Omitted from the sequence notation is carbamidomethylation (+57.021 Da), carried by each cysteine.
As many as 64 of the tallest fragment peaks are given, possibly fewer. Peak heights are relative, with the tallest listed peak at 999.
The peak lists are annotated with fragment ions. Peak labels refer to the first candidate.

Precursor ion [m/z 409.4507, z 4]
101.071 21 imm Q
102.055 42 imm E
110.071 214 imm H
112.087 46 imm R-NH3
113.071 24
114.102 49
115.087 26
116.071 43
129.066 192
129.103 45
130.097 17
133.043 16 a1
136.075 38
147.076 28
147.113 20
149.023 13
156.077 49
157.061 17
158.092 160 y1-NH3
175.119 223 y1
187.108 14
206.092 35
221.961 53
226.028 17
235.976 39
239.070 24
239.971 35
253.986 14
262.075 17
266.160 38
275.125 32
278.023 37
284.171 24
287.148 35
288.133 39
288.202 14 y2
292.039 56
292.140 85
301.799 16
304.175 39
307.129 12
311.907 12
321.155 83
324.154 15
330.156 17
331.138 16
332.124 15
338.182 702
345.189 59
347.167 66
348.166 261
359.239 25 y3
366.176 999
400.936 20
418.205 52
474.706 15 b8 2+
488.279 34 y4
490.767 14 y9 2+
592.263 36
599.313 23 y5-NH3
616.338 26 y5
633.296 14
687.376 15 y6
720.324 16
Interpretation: CKDNHGVHAQEALR (confidence 99%)
Modifications: only the fixed ones | Calculated mass: 1633.7743 Da | Mass error: -0.4 ppm | Explained intensity: 20% | Backbone bonds with an ion: 7 of 13 | Order not shown by the fragments: C1-H5, G6-H8

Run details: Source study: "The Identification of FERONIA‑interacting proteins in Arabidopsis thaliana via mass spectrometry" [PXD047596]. In terms of species, the sample is from Arabidopsis thaliana. The protein sample was treated with trypsin for digestion. Fragmentation by HCD; spectra measured on Q Exactive HF-X.